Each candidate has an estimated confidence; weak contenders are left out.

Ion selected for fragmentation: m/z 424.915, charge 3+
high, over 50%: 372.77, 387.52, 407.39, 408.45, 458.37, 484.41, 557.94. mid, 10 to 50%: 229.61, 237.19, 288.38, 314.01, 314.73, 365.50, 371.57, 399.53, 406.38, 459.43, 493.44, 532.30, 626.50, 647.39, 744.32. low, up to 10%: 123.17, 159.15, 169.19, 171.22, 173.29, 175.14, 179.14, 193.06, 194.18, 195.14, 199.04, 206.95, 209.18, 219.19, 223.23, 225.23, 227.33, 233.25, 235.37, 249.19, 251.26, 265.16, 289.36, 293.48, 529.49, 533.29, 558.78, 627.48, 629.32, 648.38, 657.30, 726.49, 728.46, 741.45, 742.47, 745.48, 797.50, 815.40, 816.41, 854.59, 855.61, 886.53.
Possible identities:
1. TATLAAPSKTRR	more likely than not, 65%
Observed mass: 1271.723 Da
Labelled peaks: 173.29: b2, 175.14: y1, 229.61: b5++, 265.16: b6++, 314.01: b7++, 372.77: y6++, 458.37: b5, 459.43: b5 isotope, 529.49: b6, 626.50: b7, 627.48: b7 isotope, 647.39: y5, 648.38: y5 isotope, 744.32: y6, 745.48: y6 isotope, 815.40: y7, 816.41: y7 isotope, 886.53: y8

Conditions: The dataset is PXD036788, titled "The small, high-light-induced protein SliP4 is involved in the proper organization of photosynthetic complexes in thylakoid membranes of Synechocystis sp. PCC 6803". In terms of species, the sample is from Synechocystis sp. PCC 6803. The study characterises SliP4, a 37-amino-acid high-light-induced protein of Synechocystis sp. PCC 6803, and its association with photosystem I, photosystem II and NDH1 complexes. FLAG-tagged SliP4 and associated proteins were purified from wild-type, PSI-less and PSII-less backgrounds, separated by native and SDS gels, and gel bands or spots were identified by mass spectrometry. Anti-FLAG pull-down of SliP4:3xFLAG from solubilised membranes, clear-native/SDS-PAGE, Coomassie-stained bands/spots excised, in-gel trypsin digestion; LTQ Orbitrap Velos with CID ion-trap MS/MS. For digestion, trypsin was used. The instrument was LTQ Orbitrap Velos. The fragment scans are low resolution (about ±0.5 m/z).